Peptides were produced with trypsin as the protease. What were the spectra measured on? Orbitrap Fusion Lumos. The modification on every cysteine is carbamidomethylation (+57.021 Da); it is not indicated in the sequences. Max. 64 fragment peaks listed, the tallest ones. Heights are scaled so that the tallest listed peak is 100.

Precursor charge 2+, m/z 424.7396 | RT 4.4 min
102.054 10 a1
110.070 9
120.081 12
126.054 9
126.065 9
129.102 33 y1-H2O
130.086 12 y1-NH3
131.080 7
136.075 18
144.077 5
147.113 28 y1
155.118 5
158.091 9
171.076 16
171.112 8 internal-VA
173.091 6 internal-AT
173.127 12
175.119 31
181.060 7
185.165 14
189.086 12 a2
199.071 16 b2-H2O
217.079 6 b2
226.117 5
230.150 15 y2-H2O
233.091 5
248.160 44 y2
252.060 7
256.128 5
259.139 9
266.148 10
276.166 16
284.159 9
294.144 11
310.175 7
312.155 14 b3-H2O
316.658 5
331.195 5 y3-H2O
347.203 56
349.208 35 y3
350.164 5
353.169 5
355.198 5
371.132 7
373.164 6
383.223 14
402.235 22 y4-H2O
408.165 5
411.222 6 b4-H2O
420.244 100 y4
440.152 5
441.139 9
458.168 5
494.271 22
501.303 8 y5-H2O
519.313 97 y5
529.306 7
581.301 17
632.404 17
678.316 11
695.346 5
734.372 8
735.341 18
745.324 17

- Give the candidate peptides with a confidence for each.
  ESIVATTK 0.99

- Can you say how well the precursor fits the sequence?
  A theoretical m/z of 424.7398 puts the error at -0.5 ppm.

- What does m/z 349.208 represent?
  You are looking at y3 at m/z 349.208, which corresponds to the last 3 residues (TTK), charge 1+.